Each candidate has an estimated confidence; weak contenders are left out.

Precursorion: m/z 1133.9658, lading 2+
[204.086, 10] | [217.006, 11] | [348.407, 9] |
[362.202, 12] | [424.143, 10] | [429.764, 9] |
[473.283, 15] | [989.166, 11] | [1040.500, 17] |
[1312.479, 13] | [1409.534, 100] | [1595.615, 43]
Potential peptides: {"VEDQSIWPSMDDDEEESGAK": "60%"}
Ion assignments:
[204.086, 10] ? | [217.006, 11] ? | [348.407, 9] ? |
[362.202, 12] y4 | [424.143, 10] ? | [429.764, 9] ? |
[473.283, 15] ? | [989.166, 11] ? | [1040.500, 17] ? |
[1312.479, 13] y12 | [1409.534, 100] y13 | [1595.615, 43] y14

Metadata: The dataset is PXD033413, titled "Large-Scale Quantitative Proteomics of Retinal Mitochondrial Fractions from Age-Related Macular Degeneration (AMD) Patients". Species: Homo sapiens. Sample conditions: material: retinal pigment epithelium, organelle-enriched fraction; clinical group: early AMD (Minnesota Grading System stage 2). Proteins were subjected to digestion with trypsin. Acquired on Orbitrap Fusion Lumos.